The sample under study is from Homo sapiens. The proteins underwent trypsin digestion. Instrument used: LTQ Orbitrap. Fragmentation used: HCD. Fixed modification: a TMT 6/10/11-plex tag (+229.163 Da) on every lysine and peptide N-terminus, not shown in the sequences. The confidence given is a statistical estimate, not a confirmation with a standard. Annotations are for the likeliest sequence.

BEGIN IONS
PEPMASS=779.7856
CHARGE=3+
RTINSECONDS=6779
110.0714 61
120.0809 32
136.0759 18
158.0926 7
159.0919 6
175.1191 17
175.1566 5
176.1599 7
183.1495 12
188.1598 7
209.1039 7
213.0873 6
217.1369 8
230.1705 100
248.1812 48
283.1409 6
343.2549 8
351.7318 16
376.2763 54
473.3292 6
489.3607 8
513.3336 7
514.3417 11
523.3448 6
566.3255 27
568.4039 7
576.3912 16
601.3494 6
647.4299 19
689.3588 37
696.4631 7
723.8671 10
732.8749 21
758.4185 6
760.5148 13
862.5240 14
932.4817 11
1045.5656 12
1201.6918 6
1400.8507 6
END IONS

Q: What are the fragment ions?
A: 376.2763 = y1 | 489.3607 = y2 | 576.3912 = y3 | 647.4299 = y4 | 760.5148 = y5 | 351.7318 = b2²⁺ | 566.3255 = b6²⁺ | 689.3588 = b8²⁺ | 732.8749 = b9²⁺ | 723.8671 = b9-H2O²⁺ | 230.1705 = cleaved tag

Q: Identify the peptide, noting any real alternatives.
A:
1. KDLNSDMDSILASLK, probability 0.99

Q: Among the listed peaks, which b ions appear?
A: b2, b6, b8 and b9.

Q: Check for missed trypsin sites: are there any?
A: 1 altogether: after K1.